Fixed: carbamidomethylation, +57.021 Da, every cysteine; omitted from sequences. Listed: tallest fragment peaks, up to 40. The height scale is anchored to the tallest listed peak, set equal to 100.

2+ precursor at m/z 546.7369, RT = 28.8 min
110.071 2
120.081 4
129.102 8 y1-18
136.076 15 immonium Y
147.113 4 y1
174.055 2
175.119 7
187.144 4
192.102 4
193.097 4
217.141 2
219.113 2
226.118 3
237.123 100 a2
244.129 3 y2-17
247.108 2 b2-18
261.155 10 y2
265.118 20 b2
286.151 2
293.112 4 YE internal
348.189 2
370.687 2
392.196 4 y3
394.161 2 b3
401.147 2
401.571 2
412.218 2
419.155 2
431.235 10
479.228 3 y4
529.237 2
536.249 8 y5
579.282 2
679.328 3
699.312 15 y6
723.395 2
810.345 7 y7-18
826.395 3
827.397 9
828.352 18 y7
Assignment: TYEYGSMNK - firm, 99%
Modifications: none
Calculated monoisotopic mass: 1091.4594 Da
Backbone bonds with an ion: 7 of 8
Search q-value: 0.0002
Neutral mass: 1091.459 Da

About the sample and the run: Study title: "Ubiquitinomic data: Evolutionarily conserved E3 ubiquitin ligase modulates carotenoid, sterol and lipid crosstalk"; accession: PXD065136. Organism: Phaffia rhodozyma. Peptides were generated by digestion with trypsin. Data were collected with HCD fragmentation on Q Exactive HF-X.